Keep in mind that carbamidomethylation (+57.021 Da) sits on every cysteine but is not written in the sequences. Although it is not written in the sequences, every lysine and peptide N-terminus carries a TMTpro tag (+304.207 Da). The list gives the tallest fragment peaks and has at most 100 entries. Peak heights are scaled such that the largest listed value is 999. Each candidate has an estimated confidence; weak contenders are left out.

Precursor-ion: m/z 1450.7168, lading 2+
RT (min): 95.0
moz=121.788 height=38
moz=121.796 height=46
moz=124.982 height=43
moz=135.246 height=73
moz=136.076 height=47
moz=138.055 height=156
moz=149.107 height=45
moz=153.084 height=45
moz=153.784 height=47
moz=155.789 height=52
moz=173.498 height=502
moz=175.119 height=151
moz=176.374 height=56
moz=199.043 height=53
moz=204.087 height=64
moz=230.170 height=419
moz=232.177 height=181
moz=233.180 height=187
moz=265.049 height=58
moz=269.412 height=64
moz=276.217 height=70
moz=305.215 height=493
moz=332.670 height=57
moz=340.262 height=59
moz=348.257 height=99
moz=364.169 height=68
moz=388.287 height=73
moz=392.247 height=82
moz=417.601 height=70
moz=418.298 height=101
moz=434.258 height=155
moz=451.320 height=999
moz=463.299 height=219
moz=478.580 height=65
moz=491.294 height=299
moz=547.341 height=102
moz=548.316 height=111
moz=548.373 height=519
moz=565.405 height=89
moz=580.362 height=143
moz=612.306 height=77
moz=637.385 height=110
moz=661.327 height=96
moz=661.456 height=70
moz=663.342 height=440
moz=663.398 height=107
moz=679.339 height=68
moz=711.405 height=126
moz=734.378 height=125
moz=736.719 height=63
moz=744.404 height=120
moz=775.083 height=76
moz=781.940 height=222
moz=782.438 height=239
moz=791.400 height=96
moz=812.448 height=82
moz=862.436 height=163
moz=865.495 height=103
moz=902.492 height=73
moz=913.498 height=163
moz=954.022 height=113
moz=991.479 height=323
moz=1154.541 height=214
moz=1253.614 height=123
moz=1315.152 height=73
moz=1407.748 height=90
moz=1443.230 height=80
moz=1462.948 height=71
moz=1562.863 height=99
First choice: WGDAGAEYVVESTGNFTTMEK
ID confidence: 0.99
Formula: C116[13C]14H196N26[15N]4O42S
Calculated monoisotopic mass: 2899.4195 Da
Precursor mass error: -0.2 ppm
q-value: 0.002
Taxon: Rattus norvegicus
Order not shown by the fragments: V10-F16
What each peak is: 451.32 (y1), 580.36 (y2), 711.41 (y3), 812.45 (y4), 913.50 (y5), 491.29 (b1), 548.32 (b2), 663.34 (b3), 734.38 (b4), 791.40 (b5), 862.44 (b6), 991.48 (b7), 1154.54 (b8), 1253.61 (b9), 463.30 (a1), 136.08 (immonium Y), 305.22 (whole tag)

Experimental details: Sample from Rattus norvegicus. Sample conditions: material: whole brain. Peptides were generated by digestion with trypsin. Instrument: Orbitrap Fusion, HCD.